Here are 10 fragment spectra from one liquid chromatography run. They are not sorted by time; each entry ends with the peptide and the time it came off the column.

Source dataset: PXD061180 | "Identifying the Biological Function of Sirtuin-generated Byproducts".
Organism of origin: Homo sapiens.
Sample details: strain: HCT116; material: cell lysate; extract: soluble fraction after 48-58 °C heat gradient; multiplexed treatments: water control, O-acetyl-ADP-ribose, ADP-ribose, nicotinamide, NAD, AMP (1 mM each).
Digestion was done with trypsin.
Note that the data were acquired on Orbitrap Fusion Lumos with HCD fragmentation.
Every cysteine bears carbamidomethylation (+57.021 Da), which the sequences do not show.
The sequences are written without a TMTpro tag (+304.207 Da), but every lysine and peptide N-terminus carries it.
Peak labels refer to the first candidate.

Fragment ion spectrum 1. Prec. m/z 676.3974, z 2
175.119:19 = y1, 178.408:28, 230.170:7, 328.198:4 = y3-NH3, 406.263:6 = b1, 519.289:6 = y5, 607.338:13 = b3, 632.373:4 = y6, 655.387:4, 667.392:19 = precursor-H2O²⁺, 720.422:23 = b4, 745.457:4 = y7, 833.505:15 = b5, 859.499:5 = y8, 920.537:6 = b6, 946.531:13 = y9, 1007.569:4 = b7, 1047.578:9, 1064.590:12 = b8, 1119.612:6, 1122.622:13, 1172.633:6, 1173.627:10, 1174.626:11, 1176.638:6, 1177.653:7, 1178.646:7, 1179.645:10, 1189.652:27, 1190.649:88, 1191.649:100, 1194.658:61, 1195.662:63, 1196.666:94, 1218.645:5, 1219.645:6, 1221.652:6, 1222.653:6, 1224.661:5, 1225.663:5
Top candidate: TSNLISSGIR
Match probability: 0.99
RT: 24.3 min

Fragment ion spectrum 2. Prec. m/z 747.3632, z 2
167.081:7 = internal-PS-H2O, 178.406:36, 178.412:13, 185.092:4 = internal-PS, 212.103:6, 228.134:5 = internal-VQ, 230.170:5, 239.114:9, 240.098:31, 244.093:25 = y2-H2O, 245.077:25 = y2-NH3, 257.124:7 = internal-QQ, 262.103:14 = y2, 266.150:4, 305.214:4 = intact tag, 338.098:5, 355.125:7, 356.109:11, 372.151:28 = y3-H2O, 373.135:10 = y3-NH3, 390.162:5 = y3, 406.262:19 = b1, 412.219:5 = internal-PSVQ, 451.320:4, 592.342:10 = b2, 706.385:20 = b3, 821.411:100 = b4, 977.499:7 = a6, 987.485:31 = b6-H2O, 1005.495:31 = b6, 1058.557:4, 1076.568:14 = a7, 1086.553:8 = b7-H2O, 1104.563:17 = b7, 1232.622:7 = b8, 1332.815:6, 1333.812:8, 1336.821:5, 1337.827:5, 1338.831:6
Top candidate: TWNDPSVQQD
Match probability: 0.99
RT: 19.6 min

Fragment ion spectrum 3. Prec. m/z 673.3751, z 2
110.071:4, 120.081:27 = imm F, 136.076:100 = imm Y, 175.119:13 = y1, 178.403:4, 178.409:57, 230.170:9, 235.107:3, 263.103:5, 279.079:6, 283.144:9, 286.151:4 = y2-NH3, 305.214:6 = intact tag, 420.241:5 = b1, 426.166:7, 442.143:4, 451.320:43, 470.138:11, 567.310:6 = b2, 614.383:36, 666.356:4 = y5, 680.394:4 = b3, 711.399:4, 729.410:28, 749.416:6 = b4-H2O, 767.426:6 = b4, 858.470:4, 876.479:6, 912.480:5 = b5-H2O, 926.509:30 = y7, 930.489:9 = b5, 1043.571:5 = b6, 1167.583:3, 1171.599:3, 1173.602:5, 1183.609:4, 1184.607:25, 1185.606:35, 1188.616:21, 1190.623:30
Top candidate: DFISYLQR
Match probability: 0.99
RT: 53.0 min

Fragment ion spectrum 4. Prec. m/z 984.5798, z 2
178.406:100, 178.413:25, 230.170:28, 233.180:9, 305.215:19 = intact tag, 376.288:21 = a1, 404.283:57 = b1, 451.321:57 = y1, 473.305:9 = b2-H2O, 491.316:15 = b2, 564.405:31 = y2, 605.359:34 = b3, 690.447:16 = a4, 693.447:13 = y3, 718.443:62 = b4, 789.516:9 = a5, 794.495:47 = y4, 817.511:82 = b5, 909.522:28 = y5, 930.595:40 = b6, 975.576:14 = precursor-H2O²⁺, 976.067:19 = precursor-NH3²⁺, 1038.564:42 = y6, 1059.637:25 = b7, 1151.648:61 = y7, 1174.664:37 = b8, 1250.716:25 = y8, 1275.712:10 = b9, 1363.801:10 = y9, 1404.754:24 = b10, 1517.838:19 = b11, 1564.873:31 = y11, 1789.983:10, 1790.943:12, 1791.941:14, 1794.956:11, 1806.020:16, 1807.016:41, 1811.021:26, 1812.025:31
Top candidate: VSNLVIEDTELK
Match probability: 0.99
RT: 65.1 min

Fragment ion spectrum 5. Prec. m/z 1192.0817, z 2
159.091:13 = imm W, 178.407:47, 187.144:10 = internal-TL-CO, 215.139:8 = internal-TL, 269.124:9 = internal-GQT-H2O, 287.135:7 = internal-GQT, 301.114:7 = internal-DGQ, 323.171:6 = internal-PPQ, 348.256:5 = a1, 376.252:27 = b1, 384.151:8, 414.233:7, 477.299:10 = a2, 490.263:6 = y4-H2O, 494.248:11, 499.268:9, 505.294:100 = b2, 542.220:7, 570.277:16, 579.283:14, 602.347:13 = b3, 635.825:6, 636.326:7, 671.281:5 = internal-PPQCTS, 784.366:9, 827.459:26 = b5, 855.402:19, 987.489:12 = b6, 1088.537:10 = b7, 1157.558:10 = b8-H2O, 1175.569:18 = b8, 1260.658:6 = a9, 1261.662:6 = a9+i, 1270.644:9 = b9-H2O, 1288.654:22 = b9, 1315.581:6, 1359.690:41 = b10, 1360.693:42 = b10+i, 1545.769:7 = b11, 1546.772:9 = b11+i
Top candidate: AEPPQCTSLAWSADGQTLF
Match probability: 0.99
RT: 84.0 min

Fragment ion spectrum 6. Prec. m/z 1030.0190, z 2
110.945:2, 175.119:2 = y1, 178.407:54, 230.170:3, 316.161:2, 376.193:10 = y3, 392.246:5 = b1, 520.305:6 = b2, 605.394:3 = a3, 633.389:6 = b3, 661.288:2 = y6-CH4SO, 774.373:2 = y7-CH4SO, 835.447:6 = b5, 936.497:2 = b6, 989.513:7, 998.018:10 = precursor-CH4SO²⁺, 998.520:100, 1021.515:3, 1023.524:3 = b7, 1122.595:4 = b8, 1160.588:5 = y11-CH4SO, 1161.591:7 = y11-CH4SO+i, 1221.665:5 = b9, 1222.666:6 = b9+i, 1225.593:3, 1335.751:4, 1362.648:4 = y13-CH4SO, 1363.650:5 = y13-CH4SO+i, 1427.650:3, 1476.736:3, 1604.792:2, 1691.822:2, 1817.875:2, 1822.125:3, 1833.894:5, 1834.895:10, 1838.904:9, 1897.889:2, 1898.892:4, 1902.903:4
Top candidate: SQISDTSVVLSM[Oxidation]DNSR
Match probability: 0.99
RT: 25.9 min

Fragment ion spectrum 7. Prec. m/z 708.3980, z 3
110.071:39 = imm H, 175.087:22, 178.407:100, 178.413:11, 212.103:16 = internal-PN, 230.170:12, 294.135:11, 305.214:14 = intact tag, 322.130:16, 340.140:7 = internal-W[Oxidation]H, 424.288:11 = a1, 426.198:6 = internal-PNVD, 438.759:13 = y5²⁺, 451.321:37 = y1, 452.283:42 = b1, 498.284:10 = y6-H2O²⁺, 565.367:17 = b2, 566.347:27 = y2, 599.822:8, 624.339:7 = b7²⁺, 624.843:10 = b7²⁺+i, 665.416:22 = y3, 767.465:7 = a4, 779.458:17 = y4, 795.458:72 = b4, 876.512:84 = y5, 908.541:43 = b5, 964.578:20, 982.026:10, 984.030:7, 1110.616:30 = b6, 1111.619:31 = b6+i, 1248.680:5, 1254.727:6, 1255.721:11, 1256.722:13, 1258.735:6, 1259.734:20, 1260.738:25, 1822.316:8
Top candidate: FITEIW[Oxidation]HPNVDK
Match probability: 0.90
RT: 65.0 min

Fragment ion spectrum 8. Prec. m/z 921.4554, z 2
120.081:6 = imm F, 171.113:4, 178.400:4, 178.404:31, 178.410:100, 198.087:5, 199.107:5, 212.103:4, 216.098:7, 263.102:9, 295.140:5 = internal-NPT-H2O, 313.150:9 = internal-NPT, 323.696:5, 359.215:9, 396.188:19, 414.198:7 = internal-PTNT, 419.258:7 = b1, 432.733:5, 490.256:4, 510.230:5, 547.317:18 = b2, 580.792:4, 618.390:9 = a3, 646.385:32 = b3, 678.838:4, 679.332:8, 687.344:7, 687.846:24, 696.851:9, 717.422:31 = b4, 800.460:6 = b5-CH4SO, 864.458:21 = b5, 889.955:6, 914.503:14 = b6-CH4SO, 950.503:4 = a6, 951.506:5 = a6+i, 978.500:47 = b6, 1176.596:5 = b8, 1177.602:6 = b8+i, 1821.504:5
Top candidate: NQVAM[Oxidation]NPTNTVFDA
Match probability: 0.99
RT: 37.7 min

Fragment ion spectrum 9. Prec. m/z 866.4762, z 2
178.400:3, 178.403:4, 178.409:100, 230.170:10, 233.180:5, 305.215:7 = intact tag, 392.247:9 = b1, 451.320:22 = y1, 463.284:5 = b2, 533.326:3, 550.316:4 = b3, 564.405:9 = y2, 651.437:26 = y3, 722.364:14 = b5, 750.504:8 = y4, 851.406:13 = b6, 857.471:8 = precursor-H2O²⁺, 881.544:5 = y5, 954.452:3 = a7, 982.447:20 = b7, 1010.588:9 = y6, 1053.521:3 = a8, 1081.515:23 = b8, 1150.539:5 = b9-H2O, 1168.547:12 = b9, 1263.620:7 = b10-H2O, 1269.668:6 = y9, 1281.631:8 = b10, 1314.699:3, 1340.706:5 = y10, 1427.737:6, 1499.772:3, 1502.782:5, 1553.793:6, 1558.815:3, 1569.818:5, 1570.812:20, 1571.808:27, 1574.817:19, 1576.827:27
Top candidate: SASGDEMVSLK
Match probability: 0.99
RT: 31.1 min

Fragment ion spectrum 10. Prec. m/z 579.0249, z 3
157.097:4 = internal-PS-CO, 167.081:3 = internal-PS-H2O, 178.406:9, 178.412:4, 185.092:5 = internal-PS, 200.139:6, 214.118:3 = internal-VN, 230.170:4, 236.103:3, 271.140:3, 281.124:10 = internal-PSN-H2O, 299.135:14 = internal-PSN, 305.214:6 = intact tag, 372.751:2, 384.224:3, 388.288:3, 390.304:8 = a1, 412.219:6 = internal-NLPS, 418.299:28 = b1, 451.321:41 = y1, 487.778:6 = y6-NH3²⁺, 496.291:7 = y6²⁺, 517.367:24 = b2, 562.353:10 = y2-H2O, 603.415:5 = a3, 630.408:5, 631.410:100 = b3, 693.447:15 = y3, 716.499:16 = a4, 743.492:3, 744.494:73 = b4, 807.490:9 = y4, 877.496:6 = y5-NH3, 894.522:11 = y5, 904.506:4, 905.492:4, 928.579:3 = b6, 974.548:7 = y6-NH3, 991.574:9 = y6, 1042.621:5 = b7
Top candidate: IVNLPSNLEK
Match probability: 0.99
RT: 60.1 min